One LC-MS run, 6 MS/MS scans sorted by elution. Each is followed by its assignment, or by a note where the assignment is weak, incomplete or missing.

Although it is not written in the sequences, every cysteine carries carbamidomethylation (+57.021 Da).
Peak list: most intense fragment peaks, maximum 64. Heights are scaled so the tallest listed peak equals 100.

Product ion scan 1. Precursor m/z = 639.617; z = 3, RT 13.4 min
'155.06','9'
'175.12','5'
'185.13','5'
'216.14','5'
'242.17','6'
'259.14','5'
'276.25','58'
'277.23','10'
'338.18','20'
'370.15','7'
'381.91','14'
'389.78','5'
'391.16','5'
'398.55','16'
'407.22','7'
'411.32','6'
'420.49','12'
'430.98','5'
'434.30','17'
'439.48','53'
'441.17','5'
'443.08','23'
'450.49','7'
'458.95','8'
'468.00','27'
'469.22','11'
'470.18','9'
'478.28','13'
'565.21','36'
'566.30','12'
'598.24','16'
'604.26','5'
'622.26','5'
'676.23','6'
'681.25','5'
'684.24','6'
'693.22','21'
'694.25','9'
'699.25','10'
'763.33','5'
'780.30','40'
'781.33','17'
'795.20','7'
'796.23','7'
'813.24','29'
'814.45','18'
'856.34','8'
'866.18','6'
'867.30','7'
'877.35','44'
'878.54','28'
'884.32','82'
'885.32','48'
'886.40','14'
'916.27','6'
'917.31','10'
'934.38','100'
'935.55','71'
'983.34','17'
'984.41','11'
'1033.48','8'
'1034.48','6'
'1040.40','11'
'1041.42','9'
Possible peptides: no confident match

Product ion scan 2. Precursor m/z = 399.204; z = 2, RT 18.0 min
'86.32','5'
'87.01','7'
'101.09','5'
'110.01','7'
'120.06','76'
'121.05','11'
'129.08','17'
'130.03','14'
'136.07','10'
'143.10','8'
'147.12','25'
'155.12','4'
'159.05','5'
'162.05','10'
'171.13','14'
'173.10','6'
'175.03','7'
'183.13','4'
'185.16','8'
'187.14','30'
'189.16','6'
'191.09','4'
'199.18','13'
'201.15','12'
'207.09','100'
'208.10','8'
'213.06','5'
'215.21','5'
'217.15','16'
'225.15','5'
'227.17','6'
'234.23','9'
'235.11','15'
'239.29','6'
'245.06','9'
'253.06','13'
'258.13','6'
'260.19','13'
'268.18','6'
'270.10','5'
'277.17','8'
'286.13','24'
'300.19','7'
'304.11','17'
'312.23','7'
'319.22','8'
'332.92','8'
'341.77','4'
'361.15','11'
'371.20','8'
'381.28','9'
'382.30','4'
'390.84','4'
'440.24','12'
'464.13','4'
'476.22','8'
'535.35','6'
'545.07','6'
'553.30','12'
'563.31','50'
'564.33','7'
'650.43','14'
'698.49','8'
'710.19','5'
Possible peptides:
- SFSDTLK - very high
Chemical formula: C35H56N8O13; Calculated mass: 796.3967 Da; Taxon: Homo sapiens; Order taken from the database: S1-F2
Ions assigned: 120.06 (imm F), 129.08 (y(1)-H2O), 147.12 (y(1)), 207.09 (a(2)), 217.15 (b(2)-H2O), 235.11 (b(2)), 260.19 (y(2)), 304.11 (b(3)-H2O), 361.15 (y(3)), 476.22 (y(4)), 563.31 (y(5)), 564.33 (y(5) 13C)

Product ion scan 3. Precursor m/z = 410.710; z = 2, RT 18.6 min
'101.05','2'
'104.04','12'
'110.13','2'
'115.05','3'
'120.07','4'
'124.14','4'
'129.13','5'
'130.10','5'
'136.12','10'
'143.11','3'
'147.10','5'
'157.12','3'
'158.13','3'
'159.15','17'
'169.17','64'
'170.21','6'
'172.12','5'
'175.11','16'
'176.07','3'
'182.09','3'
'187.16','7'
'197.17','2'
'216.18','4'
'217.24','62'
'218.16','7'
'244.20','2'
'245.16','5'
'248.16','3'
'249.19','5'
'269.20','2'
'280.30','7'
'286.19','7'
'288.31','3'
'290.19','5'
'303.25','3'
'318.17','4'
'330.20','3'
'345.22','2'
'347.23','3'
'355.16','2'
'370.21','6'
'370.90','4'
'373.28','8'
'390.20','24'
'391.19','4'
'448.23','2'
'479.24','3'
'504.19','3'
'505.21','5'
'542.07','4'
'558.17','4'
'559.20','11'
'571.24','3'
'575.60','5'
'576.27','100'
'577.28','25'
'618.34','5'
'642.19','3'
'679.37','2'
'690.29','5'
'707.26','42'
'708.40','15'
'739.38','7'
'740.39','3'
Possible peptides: no confident match

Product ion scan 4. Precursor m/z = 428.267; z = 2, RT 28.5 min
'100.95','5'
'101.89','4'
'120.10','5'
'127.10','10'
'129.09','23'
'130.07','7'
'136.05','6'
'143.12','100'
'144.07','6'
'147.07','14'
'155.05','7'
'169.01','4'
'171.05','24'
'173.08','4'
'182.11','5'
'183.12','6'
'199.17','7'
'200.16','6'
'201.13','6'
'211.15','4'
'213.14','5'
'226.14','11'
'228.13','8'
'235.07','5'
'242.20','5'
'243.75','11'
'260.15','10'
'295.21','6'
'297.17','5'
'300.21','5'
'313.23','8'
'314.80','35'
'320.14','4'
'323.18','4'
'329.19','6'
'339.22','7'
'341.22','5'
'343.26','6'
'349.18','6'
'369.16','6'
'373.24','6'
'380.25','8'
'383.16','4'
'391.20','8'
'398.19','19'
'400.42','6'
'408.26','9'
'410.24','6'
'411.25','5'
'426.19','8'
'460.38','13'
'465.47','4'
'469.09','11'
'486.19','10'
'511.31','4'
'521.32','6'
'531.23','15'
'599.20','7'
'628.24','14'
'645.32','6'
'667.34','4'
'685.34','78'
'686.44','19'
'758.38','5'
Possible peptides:
- AVGPASILK - high
Chemical formula: C39H70N10O11; Calculated mass: 854.5226 Da; Taxon: Homo sapiens; Order taken from the database: A1-V2
Ions assigned: 129.09 (y(1)-H2O), 143.12 (a(2)), 147.07 (y(1)), 171.05 (b(2)), 228.13 (b(3)), 260.15 (y(2)), 297.17 (a(4)), 314.80 (y(6)(2+)), 373.24 (y(3)), 460.38 (y(4)), 531.23 (y(5)), 628.24 (y(6)), 667.34 (y(7)-H2O), 685.34 (y(7)), 686.44 (y(7) 13C)

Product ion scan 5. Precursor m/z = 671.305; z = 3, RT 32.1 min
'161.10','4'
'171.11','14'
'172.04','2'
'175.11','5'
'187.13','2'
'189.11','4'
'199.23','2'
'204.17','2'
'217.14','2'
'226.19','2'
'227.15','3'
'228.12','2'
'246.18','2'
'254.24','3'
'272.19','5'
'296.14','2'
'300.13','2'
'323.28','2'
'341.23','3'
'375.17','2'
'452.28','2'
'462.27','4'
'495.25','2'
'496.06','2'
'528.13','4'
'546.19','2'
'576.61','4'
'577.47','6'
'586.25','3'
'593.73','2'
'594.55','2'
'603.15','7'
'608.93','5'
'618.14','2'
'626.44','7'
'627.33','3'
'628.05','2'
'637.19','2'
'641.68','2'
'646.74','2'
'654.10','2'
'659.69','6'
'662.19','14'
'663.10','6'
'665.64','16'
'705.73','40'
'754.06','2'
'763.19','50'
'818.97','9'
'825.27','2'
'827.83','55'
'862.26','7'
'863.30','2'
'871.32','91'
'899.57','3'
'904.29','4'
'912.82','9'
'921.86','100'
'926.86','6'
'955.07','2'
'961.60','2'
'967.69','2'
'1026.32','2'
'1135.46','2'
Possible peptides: no peptide assigned

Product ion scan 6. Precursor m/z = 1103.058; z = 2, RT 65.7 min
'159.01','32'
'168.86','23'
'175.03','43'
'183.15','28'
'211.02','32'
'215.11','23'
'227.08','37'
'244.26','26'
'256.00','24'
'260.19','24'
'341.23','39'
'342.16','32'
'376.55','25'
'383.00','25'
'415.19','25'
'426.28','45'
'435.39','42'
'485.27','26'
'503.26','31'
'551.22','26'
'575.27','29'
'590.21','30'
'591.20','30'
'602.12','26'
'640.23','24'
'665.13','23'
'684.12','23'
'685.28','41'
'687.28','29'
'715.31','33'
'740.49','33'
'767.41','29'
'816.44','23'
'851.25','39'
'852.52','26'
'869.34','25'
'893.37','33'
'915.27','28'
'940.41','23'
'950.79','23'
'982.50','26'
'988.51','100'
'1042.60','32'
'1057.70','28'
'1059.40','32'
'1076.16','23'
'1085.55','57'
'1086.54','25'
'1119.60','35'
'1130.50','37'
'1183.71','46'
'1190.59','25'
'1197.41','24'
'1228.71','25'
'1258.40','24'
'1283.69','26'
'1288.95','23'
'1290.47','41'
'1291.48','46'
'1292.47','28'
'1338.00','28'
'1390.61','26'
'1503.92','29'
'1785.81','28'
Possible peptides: no confident match

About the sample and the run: Species in the dataset: Homo sapiens and Human coronavirus OC43. Conditions of this sample: strain: HEK293; material: cells. Digestion protease: trypsin. The mass spectrometer used was Orbitrap Fusion Lumos, with HCD as the fragmentation method. Fragment tolerance: 0.5 m/z.